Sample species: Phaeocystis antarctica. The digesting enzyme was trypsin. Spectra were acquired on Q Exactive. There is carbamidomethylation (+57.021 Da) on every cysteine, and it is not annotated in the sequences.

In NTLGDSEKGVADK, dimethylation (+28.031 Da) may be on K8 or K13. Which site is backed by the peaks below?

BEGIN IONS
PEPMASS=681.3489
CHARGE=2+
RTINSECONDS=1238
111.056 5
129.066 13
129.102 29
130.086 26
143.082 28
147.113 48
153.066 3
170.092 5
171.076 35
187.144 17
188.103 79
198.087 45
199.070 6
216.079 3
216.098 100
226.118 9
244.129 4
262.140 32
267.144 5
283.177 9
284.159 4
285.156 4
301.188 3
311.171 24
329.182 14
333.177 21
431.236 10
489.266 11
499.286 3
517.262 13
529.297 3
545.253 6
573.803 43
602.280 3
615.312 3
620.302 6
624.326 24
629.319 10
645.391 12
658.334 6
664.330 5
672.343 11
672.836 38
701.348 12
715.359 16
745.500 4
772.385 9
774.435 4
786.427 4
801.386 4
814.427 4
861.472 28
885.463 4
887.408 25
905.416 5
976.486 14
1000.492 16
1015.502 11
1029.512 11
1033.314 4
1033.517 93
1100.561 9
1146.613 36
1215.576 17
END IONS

The assignment to K8 agrees with y1 at 147.113, y2 at 262.140 and y3 at 333.177, while the assignment to K13 does not. It sits on K8: NTLGDSEK[Dimethyl]GVADK.

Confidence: 0.90
Fragment ions: 129.102 = y1-H2O, 130.086 = y1-NH3, 147.113 = y1, 188.103 = a2, 198.087 = b2-H2O, 199.070 = b2-NH3, 216.098 = b2, 244.129 = y2-H2O, 262.140 = y2, 301.188 = a3, 311.171 = b3-H2O, 329.182 = b3, 333.177 = y3, 431.236 = y8 2+, 489.266 = y5, 517.262 = y10 2+, 573.803 = y11 2+, 624.326 = y12 2+, 645.391 = y6, 672.343 = prec-H2O 2+, 672.836 = prec-NH3 2+, 774.435 = y7, 861.472 = y8, 976.486 = y9, 1015.502 = y10-H2O, 1029.512 = b10, 1033.517 = y10, 1100.561 = b11, 1215.576 = b12